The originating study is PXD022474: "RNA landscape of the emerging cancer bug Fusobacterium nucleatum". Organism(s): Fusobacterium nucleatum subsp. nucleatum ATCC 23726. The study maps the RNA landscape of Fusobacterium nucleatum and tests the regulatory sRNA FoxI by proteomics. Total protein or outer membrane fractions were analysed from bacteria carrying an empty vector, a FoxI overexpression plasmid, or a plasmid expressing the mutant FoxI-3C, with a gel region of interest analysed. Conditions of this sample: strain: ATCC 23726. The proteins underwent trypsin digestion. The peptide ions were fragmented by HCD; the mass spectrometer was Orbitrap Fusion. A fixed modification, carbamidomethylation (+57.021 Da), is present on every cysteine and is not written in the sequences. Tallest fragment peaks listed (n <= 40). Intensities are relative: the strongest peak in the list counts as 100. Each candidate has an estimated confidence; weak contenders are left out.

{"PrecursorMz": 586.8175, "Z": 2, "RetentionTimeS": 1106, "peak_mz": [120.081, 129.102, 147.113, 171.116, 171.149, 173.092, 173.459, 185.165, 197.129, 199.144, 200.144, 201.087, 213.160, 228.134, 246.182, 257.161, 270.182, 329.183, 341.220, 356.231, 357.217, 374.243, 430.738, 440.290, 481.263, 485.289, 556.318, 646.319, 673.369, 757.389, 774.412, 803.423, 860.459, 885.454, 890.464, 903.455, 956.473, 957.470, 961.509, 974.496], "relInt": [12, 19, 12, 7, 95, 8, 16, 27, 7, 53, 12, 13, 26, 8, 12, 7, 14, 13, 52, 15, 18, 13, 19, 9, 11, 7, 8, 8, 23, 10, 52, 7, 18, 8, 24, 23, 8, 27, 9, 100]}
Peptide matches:
1) VVAETSTRPVN (almost certain, 99%)
Molecular formula: C49H85N15O18
Theoretical neutral mass: 1171.6197 Da
Precursor error: +0.6 ppm
Intensity explained: 55%
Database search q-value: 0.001
Protein's organism: Fusobacterium nucleatum
Termini: one end was not made by the enzyme
Stretches of unproven order: S6-T7, P9-N11
Peak identities:
171.149	a2
173.092	AE-CO internal
197.129	PV internal
199.144	b2
201.087	AE internal
270.182	b3
329.183	y3
485.289	y4
673.369	y6
757.389	y7-NH3
774.412	y7
903.455	y8
956.473	y9-H2O
957.470	y9-NH3
974.496	y9